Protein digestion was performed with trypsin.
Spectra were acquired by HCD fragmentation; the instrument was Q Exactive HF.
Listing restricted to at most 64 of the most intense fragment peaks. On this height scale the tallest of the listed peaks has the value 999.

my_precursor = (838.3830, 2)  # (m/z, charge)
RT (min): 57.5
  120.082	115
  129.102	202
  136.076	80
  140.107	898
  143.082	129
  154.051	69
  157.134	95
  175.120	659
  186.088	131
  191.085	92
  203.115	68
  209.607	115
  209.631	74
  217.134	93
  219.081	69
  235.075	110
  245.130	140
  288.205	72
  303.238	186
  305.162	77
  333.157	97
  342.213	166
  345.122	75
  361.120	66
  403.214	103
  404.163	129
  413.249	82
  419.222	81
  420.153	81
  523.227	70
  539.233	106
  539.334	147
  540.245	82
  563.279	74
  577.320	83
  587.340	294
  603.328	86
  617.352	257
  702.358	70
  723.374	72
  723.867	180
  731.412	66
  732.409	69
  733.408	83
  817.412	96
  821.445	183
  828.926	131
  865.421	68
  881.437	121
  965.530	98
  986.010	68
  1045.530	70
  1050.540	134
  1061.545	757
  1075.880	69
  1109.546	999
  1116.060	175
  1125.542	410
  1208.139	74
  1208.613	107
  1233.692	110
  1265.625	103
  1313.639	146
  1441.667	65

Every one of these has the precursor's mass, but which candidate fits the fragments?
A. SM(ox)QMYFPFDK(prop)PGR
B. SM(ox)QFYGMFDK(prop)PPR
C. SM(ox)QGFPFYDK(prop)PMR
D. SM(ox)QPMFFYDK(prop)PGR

SM(ox)QGFPFYDK(prop)PMR, choice C. b and y ions matched in the spectrum: 4 for A, 4 for B, 10 for C and 4 for D.

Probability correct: 0.90
Peak identities: 120.082 (imm(F)), 136.076 (imm(Y)), 175.120 (y1), 235.075 (b2), 333.157 (internal QGF), 345.122 (b3-H2O), 403.214 (y3), 420.153 (b4), 587.340 (y4), 702.358 (y5), 865.421 (y6), 1109.546 (y8), 1313.639 (y10), 1441.667 (y11)